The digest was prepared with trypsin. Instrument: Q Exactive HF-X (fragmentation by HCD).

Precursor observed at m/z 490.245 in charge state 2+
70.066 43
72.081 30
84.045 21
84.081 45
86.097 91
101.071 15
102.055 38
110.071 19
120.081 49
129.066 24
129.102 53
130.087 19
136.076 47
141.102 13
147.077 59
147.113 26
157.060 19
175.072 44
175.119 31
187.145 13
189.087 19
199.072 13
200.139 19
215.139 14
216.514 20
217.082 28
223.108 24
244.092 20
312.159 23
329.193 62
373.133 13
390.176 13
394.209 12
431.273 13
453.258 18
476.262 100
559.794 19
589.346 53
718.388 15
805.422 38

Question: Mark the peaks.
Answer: 70.066 [immonium P], 84.045 [immonium E-H2O], 86.097 [immonium L/I], 102.055 [immonium E], 120.081 [immonium F], 147.077 [a2+], 157.060 [b2-H2O+], 175.072 [b2+], 175.119 [y1+], 189.087 [internal SE-CO], 199.072 [internal SE-H2O], 217.082 [internal SE], 244.092 [b3-H2O+], 329.193 [y3+], 373.133 [b4-H2O+], 394.209 [y7-H2O++], 476.262 [y4+], 589.346 [y5+], 718.388 [y6+], 805.422 [y7+]

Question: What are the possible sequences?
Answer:
1. SSSELFGPR (99%)

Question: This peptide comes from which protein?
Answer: Cullin-7 (Cul7, Q8VE73), residues 1161 to 1169.

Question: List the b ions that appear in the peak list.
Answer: b2.

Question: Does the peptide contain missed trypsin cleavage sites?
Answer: None.